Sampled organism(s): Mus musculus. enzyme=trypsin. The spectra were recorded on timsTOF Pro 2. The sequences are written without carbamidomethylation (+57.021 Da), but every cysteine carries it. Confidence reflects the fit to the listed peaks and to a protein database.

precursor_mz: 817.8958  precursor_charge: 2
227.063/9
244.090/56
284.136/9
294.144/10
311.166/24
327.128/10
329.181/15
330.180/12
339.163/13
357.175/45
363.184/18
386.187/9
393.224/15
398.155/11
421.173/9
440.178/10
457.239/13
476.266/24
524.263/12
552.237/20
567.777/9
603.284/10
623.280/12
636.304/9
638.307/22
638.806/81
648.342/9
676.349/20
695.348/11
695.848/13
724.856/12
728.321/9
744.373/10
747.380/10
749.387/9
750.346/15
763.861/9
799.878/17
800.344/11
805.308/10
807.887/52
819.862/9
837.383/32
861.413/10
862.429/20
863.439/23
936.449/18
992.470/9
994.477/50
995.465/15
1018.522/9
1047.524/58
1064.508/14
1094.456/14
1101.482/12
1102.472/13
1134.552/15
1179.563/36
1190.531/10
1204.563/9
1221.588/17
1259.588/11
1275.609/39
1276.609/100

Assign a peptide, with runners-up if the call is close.
1. ADGIGSSPLSNQDAFR (secure)

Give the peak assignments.
y3 393.224 | y5 636.304 | y6 750.346 | y7 837.383 | y9 1047.524 | y9++ 524.263 | y10 1134.552 | y10++ 567.777 | y11 1221.588 | y14++ 724.856 | b3 244.090 | b4 357.175 | y11-NH3 1204.563 | b4-H2O 339.163 | a4 329.181

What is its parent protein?
Differentially expressed in FDCP 6 (Def6, Q8C2K1), residues 105 to 120.

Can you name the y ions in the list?
y3, y5, y6, y7, y9, y10, y11 and y14.